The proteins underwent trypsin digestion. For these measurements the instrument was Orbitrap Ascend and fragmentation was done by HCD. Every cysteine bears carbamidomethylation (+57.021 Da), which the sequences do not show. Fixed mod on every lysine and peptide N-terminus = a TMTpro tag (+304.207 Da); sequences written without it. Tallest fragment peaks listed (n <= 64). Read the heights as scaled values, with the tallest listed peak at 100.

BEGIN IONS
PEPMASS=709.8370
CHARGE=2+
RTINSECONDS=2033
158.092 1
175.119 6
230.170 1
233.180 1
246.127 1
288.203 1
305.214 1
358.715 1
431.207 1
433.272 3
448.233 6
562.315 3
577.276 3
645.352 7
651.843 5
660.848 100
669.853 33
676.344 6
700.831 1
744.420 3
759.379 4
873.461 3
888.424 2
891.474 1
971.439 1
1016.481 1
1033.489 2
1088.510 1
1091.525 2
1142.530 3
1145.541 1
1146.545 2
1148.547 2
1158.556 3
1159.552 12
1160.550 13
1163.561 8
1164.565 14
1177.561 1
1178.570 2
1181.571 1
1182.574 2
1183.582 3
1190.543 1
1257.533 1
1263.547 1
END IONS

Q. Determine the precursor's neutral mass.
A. 1417.659 Da, the result of (m/z minus 1.00728) times 2.

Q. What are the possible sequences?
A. {"QET(ph)VECLR": "almost certain, 99%"}

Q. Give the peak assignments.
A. 158.092 [y1-NH3]; 175.119 [y1]; 288.203 [y2]; 305.214 [cleaved tag]; 431.207 [y3-NH3]; 433.272 [b1]; 448.233 [y3]; 562.315 [b2]; 577.276 [y4]; 645.352 [b3-H3PO4]; 660.848 [p-H3PO4++]; 676.344 [y5]; 700.831 [p-H2O++]; 744.420 [b4-H3PO4]; 759.379 [y6-H3PO4]; 873.461 [b5-H3PO4]; 888.424 [y7-H3PO4]; 971.439 [b5]; 1033.489 [b6-H3PO4]